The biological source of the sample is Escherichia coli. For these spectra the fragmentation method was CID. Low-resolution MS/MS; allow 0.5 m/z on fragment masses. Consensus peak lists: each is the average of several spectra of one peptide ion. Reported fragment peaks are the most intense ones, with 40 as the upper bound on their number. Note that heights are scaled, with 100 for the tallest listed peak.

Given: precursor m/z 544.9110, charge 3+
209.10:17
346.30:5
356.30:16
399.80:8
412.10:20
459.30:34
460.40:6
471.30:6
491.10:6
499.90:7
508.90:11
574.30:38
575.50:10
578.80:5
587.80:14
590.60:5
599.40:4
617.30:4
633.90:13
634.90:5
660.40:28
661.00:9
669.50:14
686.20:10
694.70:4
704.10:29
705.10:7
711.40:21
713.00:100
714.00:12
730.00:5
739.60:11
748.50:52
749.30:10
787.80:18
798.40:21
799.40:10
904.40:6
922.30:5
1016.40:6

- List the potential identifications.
  HASASYSMSHDLNGR (confidence 99%)

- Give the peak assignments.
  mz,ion
209.10,b2
346.30,y3
356.30,y6^2
399.80,y7^2
459.30,y4
460.40,y4 13C
508.90,y9^2
574.30,y5
578.80,b11-18^2
587.80,b11^2
590.60,y10^2
599.40,b6-18
617.30,b6
633.90,y11^2
660.40,y12-18^2
669.50,y12^2
686.20,b7-18
711.40,y6
713.00,y13^2
730.00,b14^2
748.50,y14^2
798.40,y7
799.40,y7 13C
904.40,b9-18
922.30,b9
1016.40,y9

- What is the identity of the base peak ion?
  The peak at m/z 713.00 belongs to y13^2, i.e. the last 13 residues (SASYSMSHDLNGR), charge 2+.